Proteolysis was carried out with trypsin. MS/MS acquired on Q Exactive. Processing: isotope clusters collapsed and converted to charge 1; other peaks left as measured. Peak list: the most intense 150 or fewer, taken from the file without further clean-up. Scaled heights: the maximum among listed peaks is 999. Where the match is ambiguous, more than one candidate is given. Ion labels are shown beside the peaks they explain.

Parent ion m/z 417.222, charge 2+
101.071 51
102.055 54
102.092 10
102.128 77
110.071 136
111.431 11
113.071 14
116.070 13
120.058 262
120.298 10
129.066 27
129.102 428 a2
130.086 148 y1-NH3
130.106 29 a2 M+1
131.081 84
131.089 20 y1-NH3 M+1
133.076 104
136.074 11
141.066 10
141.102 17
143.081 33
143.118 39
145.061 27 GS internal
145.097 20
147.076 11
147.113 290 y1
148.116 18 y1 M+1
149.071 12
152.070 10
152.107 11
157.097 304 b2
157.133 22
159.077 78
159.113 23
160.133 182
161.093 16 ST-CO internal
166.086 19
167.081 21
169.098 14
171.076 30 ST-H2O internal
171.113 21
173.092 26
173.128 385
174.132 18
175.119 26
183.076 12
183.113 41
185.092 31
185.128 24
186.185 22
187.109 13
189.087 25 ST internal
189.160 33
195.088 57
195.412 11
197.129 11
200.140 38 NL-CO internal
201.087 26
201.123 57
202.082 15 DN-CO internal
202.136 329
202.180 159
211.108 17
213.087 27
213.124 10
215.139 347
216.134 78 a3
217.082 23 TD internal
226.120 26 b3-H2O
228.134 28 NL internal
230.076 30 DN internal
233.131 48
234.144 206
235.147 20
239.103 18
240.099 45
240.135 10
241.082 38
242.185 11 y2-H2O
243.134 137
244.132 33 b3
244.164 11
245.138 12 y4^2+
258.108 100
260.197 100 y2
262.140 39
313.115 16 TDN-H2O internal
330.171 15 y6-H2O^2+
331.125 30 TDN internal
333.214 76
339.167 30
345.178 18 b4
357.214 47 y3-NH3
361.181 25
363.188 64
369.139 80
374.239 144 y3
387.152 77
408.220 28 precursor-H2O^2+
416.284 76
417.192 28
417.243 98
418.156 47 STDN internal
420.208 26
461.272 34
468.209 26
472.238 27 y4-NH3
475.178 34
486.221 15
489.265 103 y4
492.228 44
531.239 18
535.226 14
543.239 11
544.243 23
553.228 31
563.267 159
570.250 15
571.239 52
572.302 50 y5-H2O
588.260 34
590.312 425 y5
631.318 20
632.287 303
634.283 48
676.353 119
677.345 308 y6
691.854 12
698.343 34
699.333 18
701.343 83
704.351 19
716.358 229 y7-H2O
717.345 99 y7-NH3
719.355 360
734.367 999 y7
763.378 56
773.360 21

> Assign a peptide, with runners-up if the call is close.
- VGSTDNLK - 99%